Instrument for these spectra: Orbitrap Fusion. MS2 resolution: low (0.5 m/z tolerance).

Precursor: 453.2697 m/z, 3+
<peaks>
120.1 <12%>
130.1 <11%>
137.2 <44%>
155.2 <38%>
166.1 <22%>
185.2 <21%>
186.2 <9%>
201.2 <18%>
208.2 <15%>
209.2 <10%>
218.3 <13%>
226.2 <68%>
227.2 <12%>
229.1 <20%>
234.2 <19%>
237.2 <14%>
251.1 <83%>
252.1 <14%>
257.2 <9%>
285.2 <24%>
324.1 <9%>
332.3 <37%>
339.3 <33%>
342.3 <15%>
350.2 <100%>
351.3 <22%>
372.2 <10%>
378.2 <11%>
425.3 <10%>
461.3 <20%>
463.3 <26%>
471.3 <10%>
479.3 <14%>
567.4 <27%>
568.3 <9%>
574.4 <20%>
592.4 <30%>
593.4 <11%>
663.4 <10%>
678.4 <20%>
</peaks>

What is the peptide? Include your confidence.
IHVLEAQDLIAK[Label:13C(6)15N(2)] - very strong, 99%

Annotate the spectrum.
b3 (350.2), b2 (251.1), y2 (226.2), y1-18 (137.2), y1 (155.2), b6^2+ or b3-18 (332.3), y3 (339.3), b5 (592.4), y5 (567.4), b4 (463.3), b3 M+1 (351.3), y6-17 (678.4), b5-18 (574.4), y2-18 (208.2), b5 M+1 (593.4), b6 (663.4), y5 M+1 (568.3)

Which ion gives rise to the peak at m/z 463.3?
m/z 463.3 is labelled b4, which refers to the first 4 residues (IHVL), charge 1+.

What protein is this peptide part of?
Extended synaptotagmin-1 (ESYT1, Q9BSJ8), residues 651 to 662.

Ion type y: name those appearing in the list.
y1, y2, y3 and y5.